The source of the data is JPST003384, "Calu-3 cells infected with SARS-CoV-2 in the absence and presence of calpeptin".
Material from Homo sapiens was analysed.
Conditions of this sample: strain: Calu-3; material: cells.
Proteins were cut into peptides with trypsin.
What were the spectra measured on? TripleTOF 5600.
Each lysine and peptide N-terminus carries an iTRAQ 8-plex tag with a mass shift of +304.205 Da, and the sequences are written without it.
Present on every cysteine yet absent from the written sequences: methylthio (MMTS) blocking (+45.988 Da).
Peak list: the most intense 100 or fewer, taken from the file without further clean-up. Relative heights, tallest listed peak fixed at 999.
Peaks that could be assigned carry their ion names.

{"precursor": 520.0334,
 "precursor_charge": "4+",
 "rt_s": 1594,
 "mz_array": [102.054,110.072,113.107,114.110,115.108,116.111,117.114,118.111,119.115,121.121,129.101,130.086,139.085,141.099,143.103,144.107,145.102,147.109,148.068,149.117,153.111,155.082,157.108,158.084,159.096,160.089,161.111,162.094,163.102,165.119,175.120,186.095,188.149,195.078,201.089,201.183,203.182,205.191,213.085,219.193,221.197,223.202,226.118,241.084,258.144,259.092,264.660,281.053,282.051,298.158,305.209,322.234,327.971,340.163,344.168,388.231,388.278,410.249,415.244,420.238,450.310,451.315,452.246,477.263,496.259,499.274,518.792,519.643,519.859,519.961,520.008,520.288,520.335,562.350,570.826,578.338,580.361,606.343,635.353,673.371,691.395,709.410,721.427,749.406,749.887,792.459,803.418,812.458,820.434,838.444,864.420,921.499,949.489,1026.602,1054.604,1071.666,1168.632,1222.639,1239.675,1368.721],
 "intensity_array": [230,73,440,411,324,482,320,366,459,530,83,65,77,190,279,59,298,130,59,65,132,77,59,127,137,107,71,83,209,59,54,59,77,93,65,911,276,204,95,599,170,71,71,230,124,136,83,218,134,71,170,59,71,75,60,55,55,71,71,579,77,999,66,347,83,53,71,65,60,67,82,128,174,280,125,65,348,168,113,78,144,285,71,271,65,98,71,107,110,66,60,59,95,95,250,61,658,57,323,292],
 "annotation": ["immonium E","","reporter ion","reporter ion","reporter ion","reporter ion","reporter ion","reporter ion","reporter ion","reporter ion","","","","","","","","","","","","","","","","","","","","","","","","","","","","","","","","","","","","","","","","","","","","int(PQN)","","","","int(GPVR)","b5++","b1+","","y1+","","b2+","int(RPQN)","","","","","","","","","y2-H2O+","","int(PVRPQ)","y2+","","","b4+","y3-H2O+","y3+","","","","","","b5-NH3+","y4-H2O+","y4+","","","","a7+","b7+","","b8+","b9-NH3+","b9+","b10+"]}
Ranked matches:
#1 DGPVRPQNAEEEK, probability 99%
Mods: only the fixed ones | Formula: C74[13C]14H145N25[15N]2O30 | Calculated mass: 2076.1061 Da | Error: -0.8 ppm | Bond coverage: 10 of 12 | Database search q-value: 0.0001 | Protein match: Zinc transporter SLC39A7 (SLC39A7, Q92504) | Protein's organism: Homo sapiens | Measured neutral mass: 2076.104 Da | Order taken from the database: P3-V4, P6-Q7